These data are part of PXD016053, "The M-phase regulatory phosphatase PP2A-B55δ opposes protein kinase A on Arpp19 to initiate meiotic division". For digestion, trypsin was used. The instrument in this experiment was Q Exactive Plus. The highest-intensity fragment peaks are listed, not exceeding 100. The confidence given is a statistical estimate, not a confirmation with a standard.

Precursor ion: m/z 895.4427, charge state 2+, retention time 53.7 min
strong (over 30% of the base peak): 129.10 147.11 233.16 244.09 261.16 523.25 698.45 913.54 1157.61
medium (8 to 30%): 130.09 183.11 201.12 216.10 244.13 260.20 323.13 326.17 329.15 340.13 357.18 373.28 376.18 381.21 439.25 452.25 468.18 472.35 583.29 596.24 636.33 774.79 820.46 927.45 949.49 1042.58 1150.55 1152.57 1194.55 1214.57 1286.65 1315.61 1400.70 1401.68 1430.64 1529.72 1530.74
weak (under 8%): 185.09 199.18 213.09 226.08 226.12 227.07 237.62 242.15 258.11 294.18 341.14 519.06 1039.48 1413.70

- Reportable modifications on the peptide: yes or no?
  No, none to report.

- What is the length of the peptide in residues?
  Number of residues: 15.

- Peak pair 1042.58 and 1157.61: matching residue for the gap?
  The separation is 115.03, consistent with aspartate (D) at residue mass 115.03.

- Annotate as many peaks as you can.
  a2 = 233.16; y6 = 698.45; b2 = 261.16; y1-H2O = 129.10; internal EN = 244.09; y1 = 147.11; y8 = 913.54; y10 = 1157.61; y12 = 1400.70; y3 = 373.28; y11 = 1286.65; y1-NH3 = 130.09; y2 = 260.20; internal PEV = 326.17; y4 = 472.35; internal PEVL = 439.25; y9 = 1042.58; y13 = 1529.72; internal SQ = 216.10; internal EN-H2O = 226.08; internal QP = 226.12

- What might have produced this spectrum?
  LFENEDESQPEVLLK
Confidence: 0.99

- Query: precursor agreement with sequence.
  m/z calculated: 895.4464. Resulting error: -4.1 ppm.

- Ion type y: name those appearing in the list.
  y1, y2, y3, y4, y6, y8, y9, y10, y11, y12 and y13.

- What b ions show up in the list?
  b2.

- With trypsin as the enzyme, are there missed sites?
  Missed sites: 0.